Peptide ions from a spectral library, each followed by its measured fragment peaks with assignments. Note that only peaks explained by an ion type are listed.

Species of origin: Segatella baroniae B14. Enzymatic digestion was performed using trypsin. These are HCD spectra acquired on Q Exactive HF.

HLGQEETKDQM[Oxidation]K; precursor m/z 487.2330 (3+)
[102.056:167] = imm(E)
[110.072:1000] = imm(H)
[129.102:587] = y1-H2O
[130.087:86] = y1-NH3
[147.113:96] = y1
[223.155:469] = a2
[251.149:452] = b2
[383.695:107] = y6²⁺
[436.231:260] = b4
[439.216:90] = y7-H2O²⁺
[465.898:486] = precursor-CH4SO³⁺
[473.232:148] = y4-CH4SO
[481.561:103] = precursor-NH3³⁺
[519.744:150] = b9²⁺
[537.230:210] = y4
[547.264:91] = b5-H2O
[548.242:109] = b5-NH3
[565.270:284] = b5
[573.274:160] = y10-CH4SO²⁺
[605.277:131] = y10²⁺
[661.825:115] = y11²⁺
[665.337:137] = y5
[694.310:248] = b6
[702.381:156] = y6-CH4SO
[766.386:142] = y6
ID confidence: 99%

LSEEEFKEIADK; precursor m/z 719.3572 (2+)
[102.055:172] = imm(E)
[129.102:360] = y1-H2O
[130.086:244] = y1-NH3
[147.113:409] = y1
[173.128:287] = a2
[183.113:179] = b2-H2O
[189.087:97] = SE-CO internal
[199.071:79] = SE-H2O internal
[201.123:282] = b2
[217.082:188] = SE internal
[241.081:89] = EE-H2O internal
[244.129:68] = y2-H2O
[259.092:174] = EE internal
[262.139:411] = y2
[276.170:68] = FK internal
[312.155:251] = b3-H2O
[330.164:65] = b3
[333.176:406] = y3
[346.124:158] = SEE internal
[388.135:77] = EEE internal
[441.197:53] = b4-H2O
[442.267:55] = KEIA internal
[446.260:258] = y4
[459.207:84] = b4
[475.166:115] = SEEE internal
[545.772:134] = y9-H2O²⁺
[554.779:196] = y9²⁺
[557.292:135] = y5-H2O
[575.303:283] = y5
[588.252:83] = b5
[610.296:277] = y10-H2O²⁺
[619.300:309] = y10²⁺
[653.812:116] = y11-H2O²⁺
[662.816:1000] = y11²⁺
[703.398:328] = y6
[710.353:150] = precursor-H2O²⁺
[850.467:446] = y7
[961.502:82] = y8-H2O
[974.444:89] = b8-H2O
[979.510:394] = y8
[992.455:239] = b8
[1090.542:90] = y9-H2O
[1105.540:111] = b9
[1108.550:351] = y9
[1176.580:65] = b10
[1219.584:70] = y10-H2O
[1237.594:269] = y10
[1291.608:80] = b11
[1324.625:226] = y11
ID confidence: 99%